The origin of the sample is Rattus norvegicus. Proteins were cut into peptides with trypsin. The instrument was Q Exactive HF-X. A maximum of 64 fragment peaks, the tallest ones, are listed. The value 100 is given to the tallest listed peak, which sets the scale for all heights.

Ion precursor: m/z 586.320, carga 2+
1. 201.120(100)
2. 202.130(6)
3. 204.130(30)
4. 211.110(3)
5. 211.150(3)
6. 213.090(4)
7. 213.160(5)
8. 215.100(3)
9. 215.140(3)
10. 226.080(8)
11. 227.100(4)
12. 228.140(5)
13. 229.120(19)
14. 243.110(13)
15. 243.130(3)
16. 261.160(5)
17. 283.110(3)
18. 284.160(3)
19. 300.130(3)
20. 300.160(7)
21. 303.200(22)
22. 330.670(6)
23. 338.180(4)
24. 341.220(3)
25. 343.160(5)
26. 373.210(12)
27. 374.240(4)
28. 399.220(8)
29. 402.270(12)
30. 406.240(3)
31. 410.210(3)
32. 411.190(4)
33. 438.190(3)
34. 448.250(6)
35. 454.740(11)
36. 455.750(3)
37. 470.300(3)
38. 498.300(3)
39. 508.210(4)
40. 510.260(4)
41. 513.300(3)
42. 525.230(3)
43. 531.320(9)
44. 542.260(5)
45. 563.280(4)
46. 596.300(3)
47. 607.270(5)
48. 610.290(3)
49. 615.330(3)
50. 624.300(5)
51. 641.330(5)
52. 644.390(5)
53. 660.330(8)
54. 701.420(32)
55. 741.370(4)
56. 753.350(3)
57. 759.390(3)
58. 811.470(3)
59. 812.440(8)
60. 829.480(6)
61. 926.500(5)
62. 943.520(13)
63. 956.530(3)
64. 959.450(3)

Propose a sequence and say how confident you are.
{"DINQGLEVVGK": 0.99}

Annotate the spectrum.
a(2) = 201.120, b(2)-18 = 211.110, b(2) = 229.120, int. NQ = 243.110, int. NQG = 300.130, y(3) = 303.200, b(3) = 343.160, y(4) = 402.270, y(8)-18^2 = 406.240, y(5)-18 = 513.300, y(5) = 531.320, b(6)-17 = 624.300, b(6) = 641.330, y(6) = 644.390, y(7) = 701.420, b(7)-17 = 753.350, y(8)-18 = 811.470, y(8)-17 = 812.440, y(8) = 829.480, y(9)-17 = 926.500, y(9) = 943.520

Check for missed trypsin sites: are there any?
No.

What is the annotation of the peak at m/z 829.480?
For m/z 829.480, the assignment is y(8): the last 8 residues (QGLEVVGK), charge 1+.

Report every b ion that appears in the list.
b2, b3 and b6.

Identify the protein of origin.
Inter alpha-trypsin inhibitor, heavy chain 4 (Itih4, F7EYF5), residues 772 to 782.